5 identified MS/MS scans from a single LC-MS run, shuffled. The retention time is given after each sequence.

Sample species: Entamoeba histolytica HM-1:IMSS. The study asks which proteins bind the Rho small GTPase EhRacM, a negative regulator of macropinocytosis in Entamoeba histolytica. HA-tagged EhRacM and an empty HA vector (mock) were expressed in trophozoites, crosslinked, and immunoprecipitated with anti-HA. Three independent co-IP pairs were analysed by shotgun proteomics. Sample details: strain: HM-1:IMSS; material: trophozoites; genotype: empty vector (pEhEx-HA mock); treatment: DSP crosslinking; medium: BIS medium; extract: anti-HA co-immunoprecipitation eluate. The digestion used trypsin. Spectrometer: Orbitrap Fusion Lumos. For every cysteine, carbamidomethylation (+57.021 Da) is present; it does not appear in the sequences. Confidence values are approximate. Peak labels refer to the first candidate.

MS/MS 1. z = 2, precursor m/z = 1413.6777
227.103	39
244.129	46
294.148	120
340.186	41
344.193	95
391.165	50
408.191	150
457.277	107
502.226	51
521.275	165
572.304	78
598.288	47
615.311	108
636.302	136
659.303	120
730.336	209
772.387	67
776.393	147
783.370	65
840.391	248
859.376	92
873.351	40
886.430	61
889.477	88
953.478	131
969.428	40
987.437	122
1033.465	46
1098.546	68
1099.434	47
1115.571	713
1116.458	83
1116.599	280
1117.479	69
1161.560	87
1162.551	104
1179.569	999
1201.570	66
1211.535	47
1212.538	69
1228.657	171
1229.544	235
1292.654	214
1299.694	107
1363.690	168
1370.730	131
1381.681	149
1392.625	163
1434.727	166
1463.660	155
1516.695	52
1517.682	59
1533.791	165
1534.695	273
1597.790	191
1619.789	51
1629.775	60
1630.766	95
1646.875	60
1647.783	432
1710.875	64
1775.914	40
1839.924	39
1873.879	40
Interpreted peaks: 294.148 y2 +M[Oxidation]K; 408.191 y3 +N; 521.275 y4 +L; 636.302 y5 +D; 783.370 y6 +F; 840.391 y7 +G; 953.478 y8 +L; 1179.569 y10 +PE; 1292.654 y11 +L; 1363.690 y12 +A; 1434.727 y13 +A; 1597.790 y14 +Y; 1710.875 y15 +I; 1839.924 y16 +E; 244.129 b2 +DK; 502.226 b5 +SGN; 615.311 b6 +L; 730.336 b7 +D; 859.376 b8 +E; 987.437 b9 +Q; 1392.625 b12 +EIY; 1463.660 b13 +A; 1534.695 b14 +A; 1647.783 b15 +L; 1873.879 b17 +PE; 344.193 y3-CH4SO; 391.165 y3-NH3; 457.277 y4-CH4SO; 572.304 y5-CH4SO; 776.393 y7-CH4SO; 889.477 y8-CH4SO; 1115.571 y10-CH4SO; 1161.560 y10-H2O; 1162.551 y10-NH3; 1228.657 y11-CH4SO; 1299.694 y12-CH4SO; 1370.730 y13-CH4SO; 1533.791 y14-CH4SO; 1646.875 y15-CH4SO; 1775.914 y16-CH4SO; 227.103 b2-NH3; 598.288 b6-NH3; 969.428 b9-H2O; 1212.538 b11-NH3; 1516.695 b14-H2O; 1517.682 b14-NH3; 1629.775 b15-H2O; 1630.766 b15-NH3; 1201.570 b22-NH3++; 1619.789 a15; 1381.681 parent-CH4SO++; 340.186 int. LPE; 659.303 int. PELGFD
First choice: DKSGNLDEQEIYAALPELGFDLNM[Oxidation]K
ID confidence: 99%
RT (min): 84.3

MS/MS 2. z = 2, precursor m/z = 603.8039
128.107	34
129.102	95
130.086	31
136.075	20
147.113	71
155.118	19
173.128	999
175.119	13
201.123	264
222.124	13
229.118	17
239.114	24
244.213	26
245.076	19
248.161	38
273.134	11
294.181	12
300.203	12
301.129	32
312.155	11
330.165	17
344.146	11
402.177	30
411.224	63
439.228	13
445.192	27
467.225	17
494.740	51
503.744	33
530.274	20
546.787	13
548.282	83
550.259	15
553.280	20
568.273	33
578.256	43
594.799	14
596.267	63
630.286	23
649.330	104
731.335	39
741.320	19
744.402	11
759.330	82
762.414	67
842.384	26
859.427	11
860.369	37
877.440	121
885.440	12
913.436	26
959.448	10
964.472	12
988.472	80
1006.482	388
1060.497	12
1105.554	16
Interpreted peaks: 147.113 y1 +K; 248.161 y2 +T; 411.224 y3 +Y; 548.282 y4 +H; 649.330 y5 +T; 762.414 y6 +I; 877.440 y7 +D; 439.228 y7++; 1006.482 y8 +E; 503.744 y8++; 1105.554 y9 +V; 553.280 y9++; 201.123 b2 +TV; 330.165 b3 +E; 445.192 b4 +D; 959.448 b8; 1060.497 b9 +T; 129.102 y1-H2O; 130.086 y1-NH3; 530.274 y4-H2O; 744.402 y6-H2O; 859.427 y7-H2O; 988.472 y8-H2O; 494.740 y8-H2O++; 312.155 b3-H2O; 173.128 a2; 594.799 parent-H2O++; 229.118 int. VE; 239.114 int. TH; 245.076 int. ED; 273.134 int. HY-CO; 301.129 int. HY; 344.146 int. VED; 402.177 int. THY; 467.225 int. DITH; 136.075 imm(Y)
First choice: TVEDITHYTK
ID confidence: 99%
RT (min): 38.5

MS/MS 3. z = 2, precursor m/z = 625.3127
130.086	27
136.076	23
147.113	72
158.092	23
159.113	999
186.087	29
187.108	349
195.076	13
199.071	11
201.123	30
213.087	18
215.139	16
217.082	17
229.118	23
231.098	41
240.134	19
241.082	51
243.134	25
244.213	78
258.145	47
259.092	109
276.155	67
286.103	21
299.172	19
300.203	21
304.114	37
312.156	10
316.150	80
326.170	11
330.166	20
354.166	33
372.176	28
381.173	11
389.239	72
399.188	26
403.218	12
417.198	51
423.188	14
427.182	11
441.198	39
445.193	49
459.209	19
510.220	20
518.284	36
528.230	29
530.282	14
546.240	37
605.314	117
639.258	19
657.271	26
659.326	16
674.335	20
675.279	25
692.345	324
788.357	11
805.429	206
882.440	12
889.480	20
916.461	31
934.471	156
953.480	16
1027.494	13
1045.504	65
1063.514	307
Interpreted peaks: 147.113 y1 +K; 276.155 y2 +E; 389.239 y3 +I; 518.284 y4 +E; 605.314 y5 +S; 692.345 y6 +S; 805.429 y7 +L; 403.218 y7++; 934.471 y8 +E; 1063.514 y9 +E; 187.108 b2 +SV; 316.150 b3 +E; 445.193 b4 +E; 130.086 y1-NH3; 258.145 y2-H2O; 674.335 y6-H2O; 916.461 y8-H2O; 1045.504 y9-H2O; 427.182 b4-H2O; 159.113 a2; 417.198 a4; 199.071 int. SE-H2O; 201.123 int. LS; 215.139 int. EL-CO; 217.082 int. SE; 229.118 int. VE; 231.098 int. EE-CO; 241.082 int. EE-H2O; 243.134 int. EL; 259.092 int. EE; 286.103 int. SSE-H2O; 304.114 int. SSE; 312.156 int. ELS-H2O; 330.166 int. ELS; 354.166 int. EEL-H2O; 372.176 int. EEL; 459.209 int. EELS
First choice: SVEELSSEIEK
ID confidence: 99%
RT (min): 49.6

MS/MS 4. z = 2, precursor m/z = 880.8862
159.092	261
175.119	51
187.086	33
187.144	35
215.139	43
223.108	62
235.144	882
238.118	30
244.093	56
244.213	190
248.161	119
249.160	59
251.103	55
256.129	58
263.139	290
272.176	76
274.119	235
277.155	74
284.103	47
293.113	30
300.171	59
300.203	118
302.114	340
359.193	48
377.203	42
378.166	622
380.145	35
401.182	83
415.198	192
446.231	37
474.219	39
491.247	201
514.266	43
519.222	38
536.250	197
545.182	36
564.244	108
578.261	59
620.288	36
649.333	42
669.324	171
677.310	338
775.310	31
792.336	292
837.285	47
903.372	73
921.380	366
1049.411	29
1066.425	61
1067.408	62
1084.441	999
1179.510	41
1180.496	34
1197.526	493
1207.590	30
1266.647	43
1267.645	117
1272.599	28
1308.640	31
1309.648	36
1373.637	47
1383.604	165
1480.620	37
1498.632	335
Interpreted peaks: 248.161 y2 +TK; 377.203 y3 +E; 491.247 y4 +N; 620.288 y5 +E; 677.310 y6 +G; 792.336 y7 +D; 921.380 y8 +E; 1197.526 y10 +LY; 1383.604 y11 +W; 1498.632 y12 +D; 263.139 b2 +YV; 378.166 b3 +D; 564.244 b4 +W; 359.193 y3-H2O; 474.219 y4-NH3; 775.310 y7-NH3; 903.372 y8-H2O; 1066.425 y9-H2O; 1067.408 y9-NH3; 1179.510 y10-H2O; 1180.496 y10-NH3; 1480.620 y12-H2O; 235.144 a2; 536.250 a4; 244.093 int. EN; 249.160 int. LY-CO; 272.176 int. WL-CO; 274.119 int. DW-CO; 277.155 int. LY; 293.113 int. YE; 300.171 int. WL; 302.114 int. DW; 401.182 int. VDW; 415.198 int. DWL; 514.266 int. VDWL; 578.261 int. DWLY; 159.092 imm(W)
First choice: YVDWLYEDGENETK
ID confidence: 99%
RT (min): 64.9

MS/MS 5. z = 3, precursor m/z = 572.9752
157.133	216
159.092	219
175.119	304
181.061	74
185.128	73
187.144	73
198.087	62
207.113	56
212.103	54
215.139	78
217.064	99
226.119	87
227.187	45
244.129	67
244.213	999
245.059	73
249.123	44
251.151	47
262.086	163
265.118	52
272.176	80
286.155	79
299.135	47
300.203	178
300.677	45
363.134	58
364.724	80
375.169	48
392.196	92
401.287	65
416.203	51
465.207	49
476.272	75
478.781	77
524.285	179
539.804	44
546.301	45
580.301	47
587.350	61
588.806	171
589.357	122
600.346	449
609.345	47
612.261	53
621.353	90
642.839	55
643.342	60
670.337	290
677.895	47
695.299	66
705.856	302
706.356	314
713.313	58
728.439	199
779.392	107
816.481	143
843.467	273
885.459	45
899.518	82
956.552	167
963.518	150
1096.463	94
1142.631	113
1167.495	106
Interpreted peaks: 175.119 y1 +R; 600.346 y5; 300.677 y5++; 728.439 y6 +K; 364.724 y6++; 843.467 y7 +D; 956.552 y8 +I; 478.781 y8++; 1142.631 y9 +W; 621.353 y10++ +V; 677.895 y11++ +L; 262.086 b2 +M[Oxidation]N; 363.134 b3 +T; 198.087 b2-CH4SO; 245.059 b2-NH3; 299.135 b3-CH4SO; 706.356 b12-H2O++; 159.092 imm(W)
First choice: M[Oxidation]NTLVWIDKPNTIR
ID confidence: 99%
RT (min): 59.3